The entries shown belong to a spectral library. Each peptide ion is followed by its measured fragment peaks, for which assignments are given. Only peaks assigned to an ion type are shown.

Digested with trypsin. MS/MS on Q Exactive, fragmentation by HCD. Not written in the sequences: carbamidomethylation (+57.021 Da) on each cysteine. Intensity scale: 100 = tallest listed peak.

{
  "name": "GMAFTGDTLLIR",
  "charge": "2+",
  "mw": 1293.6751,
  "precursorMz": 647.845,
  "mz": [1106.6190, 1035.5834, 888.5177, 787.4680, 730.4410, 615.4239, 544.8049, 509.2934, 260.1065, 219.1141, 191.1184, 189.0694, 175.1191, 161.0748, 120.0810],
  "ab": [22, 48, 100, 81, 14, 37, 12, 9, 32, 11, 23, 73, 17, 32, 63],
  "ion": ["y10+", "y9+", "y8+", "y7+", "y6+", "y5+", "y10-H2O++", "y9-H2O++", "b3+", "internal AF", "internal AF-CO", "b2+", "y1+", "a2+", "Imm-F"]
}
ID confidence: secure, 99%